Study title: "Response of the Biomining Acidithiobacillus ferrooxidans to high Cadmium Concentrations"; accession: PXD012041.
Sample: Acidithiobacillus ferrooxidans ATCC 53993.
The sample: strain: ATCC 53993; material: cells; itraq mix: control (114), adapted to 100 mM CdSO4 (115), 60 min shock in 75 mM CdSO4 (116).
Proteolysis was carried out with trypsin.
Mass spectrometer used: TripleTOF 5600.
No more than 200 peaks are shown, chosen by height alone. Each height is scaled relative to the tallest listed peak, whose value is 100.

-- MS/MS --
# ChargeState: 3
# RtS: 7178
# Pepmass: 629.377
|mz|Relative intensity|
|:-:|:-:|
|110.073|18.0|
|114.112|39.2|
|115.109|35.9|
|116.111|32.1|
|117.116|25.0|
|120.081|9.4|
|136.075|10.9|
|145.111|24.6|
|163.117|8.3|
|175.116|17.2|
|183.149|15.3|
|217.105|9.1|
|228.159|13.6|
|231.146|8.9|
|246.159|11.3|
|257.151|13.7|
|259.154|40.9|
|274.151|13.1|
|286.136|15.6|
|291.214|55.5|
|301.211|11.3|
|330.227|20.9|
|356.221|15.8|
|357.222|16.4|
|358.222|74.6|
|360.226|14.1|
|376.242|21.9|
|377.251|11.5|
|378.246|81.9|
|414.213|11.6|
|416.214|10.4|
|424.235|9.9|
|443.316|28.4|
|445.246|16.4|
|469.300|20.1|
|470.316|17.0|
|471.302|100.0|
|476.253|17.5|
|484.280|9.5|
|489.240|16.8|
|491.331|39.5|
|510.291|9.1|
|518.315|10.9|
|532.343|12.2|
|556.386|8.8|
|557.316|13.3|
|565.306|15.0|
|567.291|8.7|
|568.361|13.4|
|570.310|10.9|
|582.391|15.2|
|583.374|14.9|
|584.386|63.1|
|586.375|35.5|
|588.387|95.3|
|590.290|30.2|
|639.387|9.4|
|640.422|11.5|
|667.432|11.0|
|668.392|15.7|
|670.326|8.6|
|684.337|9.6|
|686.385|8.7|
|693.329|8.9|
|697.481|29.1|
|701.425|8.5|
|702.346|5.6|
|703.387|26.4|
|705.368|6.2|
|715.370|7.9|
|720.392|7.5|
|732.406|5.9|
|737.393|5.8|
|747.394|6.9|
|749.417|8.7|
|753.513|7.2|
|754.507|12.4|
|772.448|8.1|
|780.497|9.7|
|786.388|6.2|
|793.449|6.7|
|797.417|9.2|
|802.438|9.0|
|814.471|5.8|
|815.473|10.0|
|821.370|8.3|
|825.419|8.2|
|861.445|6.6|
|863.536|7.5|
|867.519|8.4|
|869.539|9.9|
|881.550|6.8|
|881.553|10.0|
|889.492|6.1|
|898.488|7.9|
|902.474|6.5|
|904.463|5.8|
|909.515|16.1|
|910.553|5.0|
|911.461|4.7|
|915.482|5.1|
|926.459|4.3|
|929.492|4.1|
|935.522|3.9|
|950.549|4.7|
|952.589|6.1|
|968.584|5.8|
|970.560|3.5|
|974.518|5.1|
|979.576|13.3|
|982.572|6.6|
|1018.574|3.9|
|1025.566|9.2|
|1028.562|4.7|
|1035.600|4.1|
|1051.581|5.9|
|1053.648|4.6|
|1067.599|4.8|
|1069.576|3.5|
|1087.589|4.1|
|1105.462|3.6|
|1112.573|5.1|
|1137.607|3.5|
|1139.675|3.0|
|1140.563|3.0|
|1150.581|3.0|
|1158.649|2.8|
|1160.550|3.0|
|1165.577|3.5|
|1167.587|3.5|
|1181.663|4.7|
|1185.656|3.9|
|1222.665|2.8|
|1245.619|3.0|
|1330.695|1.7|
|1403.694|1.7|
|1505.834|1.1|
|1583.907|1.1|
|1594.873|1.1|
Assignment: [iTRAQ4plex]-NVIILGDTTNLPISK[iTRAQ4plex] 99%
Elemental formula: C79[13C]6H148N20[15N]2O25
Share of listed intensity explained: 43%
Residues the ladder does not order: T9-N10
Fragment assignments:
* 114.112 = reporter
* 115.109 = reporter
* 116.111 = reporter
* 117.116 = reporter
* 145.111 = whole tag
* 259.154 = b1
* 291.214 = y1
* 330.227 = a2
* 358.222 = b2
* 378.246 = y2
* 443.316 = a3
* 471.302 = b3
* 491.331 = y3
* 584.386 = b4
* 588.387 = y4
* 697.481 = b5
* 754.507 = b6
* 869.539 = b7
* 970.560 = b8
* 1185.656 = b10